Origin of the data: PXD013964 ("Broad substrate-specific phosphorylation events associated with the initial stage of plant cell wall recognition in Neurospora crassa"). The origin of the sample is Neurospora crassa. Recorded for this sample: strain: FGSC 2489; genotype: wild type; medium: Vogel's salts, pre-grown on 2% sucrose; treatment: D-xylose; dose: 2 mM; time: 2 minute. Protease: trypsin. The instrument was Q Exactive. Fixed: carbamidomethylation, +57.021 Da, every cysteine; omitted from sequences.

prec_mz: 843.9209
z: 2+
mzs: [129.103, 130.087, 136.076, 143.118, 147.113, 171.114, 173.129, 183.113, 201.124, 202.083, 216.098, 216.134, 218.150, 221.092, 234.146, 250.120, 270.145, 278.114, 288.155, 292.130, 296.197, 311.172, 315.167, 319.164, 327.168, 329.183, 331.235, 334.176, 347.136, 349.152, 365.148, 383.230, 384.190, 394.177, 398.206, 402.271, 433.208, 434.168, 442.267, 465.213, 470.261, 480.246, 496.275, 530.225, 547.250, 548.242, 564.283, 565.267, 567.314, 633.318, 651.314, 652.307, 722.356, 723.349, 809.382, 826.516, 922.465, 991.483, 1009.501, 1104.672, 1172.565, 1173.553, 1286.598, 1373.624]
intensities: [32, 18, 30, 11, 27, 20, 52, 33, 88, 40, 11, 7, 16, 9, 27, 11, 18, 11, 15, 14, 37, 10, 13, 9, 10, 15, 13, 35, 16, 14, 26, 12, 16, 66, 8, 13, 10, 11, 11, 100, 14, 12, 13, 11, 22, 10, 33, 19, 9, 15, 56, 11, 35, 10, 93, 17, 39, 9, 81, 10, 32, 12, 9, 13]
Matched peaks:
y1: 147.113
y2: 234.146
y3: 394.177
y4: 465.213
y5: 564.283
y6: 651.314
y7: 722.356
y8: 809.382
y9: 922.465
y10: 1009.501
y11: 1172.565
y12: 1286.598
b2: 201.124
y1-H2O: 129.103
y1-NH3: 130.087
y2-H2O: 216.134
y5-NH3: 547.250
y10-H2O: 991.483
b2-H2O: 183.113
b3-H2O: 296.197
b4-H2O: 383.230
a2: 173.129
VA-CO internal: 143.118
VA internal: 171.114
SN internal: 202.083
NY-CO internal: 250.120
SIS-H2O internal: 270.145
NY internal: 278.114
SIS internal: 288.155
ISN internal: 315.167
ASVA internal: 329.183
SNY-H2O internal: 347.136
SNY internal: 365.148
immonium Y: 136.076
Sequences that fit:
1) ISISNYSLSASVACSK [99%]
Formula: C71H119N19O26S | Mass error: -1.3 ppm | Backbone bonds with an ion: 13 of 15 | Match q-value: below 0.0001 | Protein's organism: Neurospora crassa | Observed mass: 1685.827 Da